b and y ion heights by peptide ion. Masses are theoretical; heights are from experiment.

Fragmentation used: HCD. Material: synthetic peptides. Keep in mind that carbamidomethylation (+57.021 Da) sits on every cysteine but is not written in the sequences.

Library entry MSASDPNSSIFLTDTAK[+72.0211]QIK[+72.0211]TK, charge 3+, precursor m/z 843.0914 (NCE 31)
147.113	58	y1
219.080	19	b2
248.160	81	y2
290.117	26	b3
377.149	8	b4
448.277	100	y3
480.790	2	y7²⁺
492.176	37	b5
531.314	9	y8²⁺
561.361	49	y4
689.419	43	y5
703.272	5	b7
877.336	8	b9
889.535	55	y6
913.001	3	y15²⁺
960.572	41	y7
990.420	13	b10
1061.620	45	y8
1137.488	27	b11
1176.647	28	y9
1250.572	6	b12
1277.695	49	y10
1390.779	20	y11
1537.847	9	y12
1567.694	1	b15

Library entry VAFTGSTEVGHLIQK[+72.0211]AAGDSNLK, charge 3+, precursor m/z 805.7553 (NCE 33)
147.113	26	y1
171.113	52	b2
260.197	15	y2
318.181	15	b3
419.229	12	b4
461.272	25	y4
552.288	48	y10²⁺
576.299	35	y5
633.320	33	y6
704.357	27	y7
775.394	33	y8
970.508	14	y18²⁺
975.511	14	y9
999.019	31	y19²⁺
1021.513	17	b20²⁺
1049.542	36	y20²⁺
1086.521	25	b11
1103.569	100	y10
1123.077	14	y21²⁺
1216.653	35	y11
1329.737	12	y12
1523.818	12	y14

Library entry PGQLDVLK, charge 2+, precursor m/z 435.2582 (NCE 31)
147.113	79	y1
155.081	24	b2
260.197	21	y2
283.140	32	b3
358.221	3	y6²⁺
359.265	25	y3
396.224	15	b4
474.292	17	y4
511.251	32	b5
587.376	22	y5
610.320	13	b6
715.435	14	y6
772.456	100	y7

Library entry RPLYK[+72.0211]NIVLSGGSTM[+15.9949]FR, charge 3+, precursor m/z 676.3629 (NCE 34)
175.119	15	y1
254.161	6	b2
322.187	7	y2
365.716	21	b5²⁺
367.245	11	b3
422.737	38	b6²⁺
469.223	4	y3
479.279	49	b7²⁺
528.814	11	b8²⁺
530.309	19	b4
570.270	6	y4
585.356	4	b9²⁺
657.302	7	y5
714.324	19	y6
730.425	20	b5
771.345	47	y7
844.468	100	b6
858.377	74	y8
957.552	77	b7
971.461	57	y9
1056.620	64	b8
1070.530	11	y10
1169.704	11	b9

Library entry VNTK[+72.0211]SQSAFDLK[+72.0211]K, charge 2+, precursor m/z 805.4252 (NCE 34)
147.113	25	y1
214.119	46	b2
315.166	25	b3
347.229	72	y2
460.313	39	y3
575.340	28	y4
722.408	27	y5
793.445	25	y6
880.477	55	y7
888.442	3	b8
1008.536	15	y8
1095.568	100	y9
1263.622	5	b11
1295.684	21	y10
1396.732	15	y11

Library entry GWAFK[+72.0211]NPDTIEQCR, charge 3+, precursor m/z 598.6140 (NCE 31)
175.119	80	y1
244.108	100	b2
315.145	93	b3
403.695	2	y6²⁺
437.216	24	b7²⁺
566.756	3	y9²⁺
662.330	28	b5
666.317	7	b11²⁺
666.814	17	y10²⁺
776.373	15	b6
868.907	6	y13²⁺
988.452	1	b8
1089.500	1	b9

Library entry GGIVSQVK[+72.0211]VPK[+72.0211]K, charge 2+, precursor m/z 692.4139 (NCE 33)
147.113	4	y1
228.134	32	b3
327.203	6	b4
347.229	7	y2
414.235	5	b5
421.771	1	y6²⁺
444.282	100	y3
485.800	1	y7²⁺
529.316	1	y8²⁺
542.293	3	b6
543.350	15	y4
641.362	3	b7
743.466	16	y5
841.478	2	b8
842.535	15	y6
940.546	1	b9
970.593	6	y7
1057.625	29	y8
1156.694	5	y9

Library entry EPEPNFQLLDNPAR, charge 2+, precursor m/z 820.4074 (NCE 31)
175.119	100	y1
227.103	29	b2
246.156	18	y2
343.209	47	y3
356.145	18	b3
453.198	11	b4
457.252	69	y4
572.279	66	y5
594.312	10	y10²⁺
642.838	45	y11²⁺
685.363	65	y6
755.886	7	y13²⁺
798.447	86	y7
926.505	43	y8
955.452	7	b8
1073.574	40	y9
1187.617	21	y10
1284.670	36	y11
1413.712	6	y12

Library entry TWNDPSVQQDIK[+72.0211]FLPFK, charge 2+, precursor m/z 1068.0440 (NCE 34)
147.113	39	y1
288.134	85	b2
294.181	27	y2
391.234	100	y3
504.318	31	y4
517.204	21	b4
651.386	15	y5
851.503	13	y6
964.587	14	y7
1079.614	11	y8
1207.672	8	y9
1335.731	11	y10
1618.884	9	y13

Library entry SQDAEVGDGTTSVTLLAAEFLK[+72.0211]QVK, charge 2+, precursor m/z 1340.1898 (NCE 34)
216.098	48	b2
331.125	100	b3
374.240	35	y3
402.162	56	b4
531.205	55	b5
574.356	56	y4
687.440	27	y5
963.551	24	y7
1034.588	29	y8
1105.625	42	y9
1218.709	21	y10
1432.841	32	y12

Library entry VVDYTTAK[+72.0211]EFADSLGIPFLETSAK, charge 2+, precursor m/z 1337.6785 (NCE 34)
147.113	5	y1
199.144	7	b2
218.150	6	y2
305.182	9	y3
314.171	16	b3
406.230	21	y4
477.234	5	b4
535.272	20	y5
578.282	4	b5
648.356	13	y6
750.367	3	b7
795.425	3	y7
892.477	100	y8
950.483	2	b8
1005.562	6	y9
1062.583	13	y10
1175.667	3	y11
1262.699	6	y12
1377.726	3	y13
1448.763	5	y14
1595.832	3	y15